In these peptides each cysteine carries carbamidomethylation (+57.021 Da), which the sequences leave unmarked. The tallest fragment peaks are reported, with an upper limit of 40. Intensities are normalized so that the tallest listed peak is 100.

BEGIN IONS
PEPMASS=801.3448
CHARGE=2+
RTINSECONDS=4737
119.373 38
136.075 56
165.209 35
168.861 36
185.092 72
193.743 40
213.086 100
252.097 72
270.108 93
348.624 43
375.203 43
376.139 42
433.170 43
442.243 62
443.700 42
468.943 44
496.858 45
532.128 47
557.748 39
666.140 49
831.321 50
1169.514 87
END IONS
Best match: DPGYSCEMLESSVK
Match probability: 60%
Neutral mass: 1600.675 Da
Labelled peaks:
136.075  Y immonium
185.092  a(2)
213.086  b(2)
252.097  b(3)-H2O
270.108  b(3)
433.170  b(4)
1169.514  y(10)

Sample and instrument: In terms of species, the sample is from Sparus aurata. Sample details: material: liver; trial: net handling; time: 45 days. The protease here was trypsin. MS instrument: Q Exactive.